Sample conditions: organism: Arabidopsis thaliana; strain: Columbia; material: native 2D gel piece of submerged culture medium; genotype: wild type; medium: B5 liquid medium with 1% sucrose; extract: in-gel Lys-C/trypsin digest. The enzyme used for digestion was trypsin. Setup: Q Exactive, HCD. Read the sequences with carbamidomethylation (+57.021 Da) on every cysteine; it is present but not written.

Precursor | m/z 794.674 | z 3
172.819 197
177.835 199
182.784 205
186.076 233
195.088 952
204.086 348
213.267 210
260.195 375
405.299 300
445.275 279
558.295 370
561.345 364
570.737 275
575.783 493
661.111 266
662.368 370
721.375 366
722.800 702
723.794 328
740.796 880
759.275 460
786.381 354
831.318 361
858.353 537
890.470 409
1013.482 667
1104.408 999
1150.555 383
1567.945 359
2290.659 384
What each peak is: b2 (195.088); y2 (260.195); y4 (445.275); y9^2 (575.783); y6 (721.375); b13-18^2 (740.796); b7 (759.275); b14^2 (831.318); b8 (858.353); y8 (1013.482); b10 (1104.408); y9 (1150.555)
Candidate sequences:
1) HGTCSESVMDQHEYFENALK | 90%
Modified residues: only the fixed ones | Elemental formula: C100H148N28O36S2 | Matched intensity: 53% | Cleavages seen: 9 of 19 | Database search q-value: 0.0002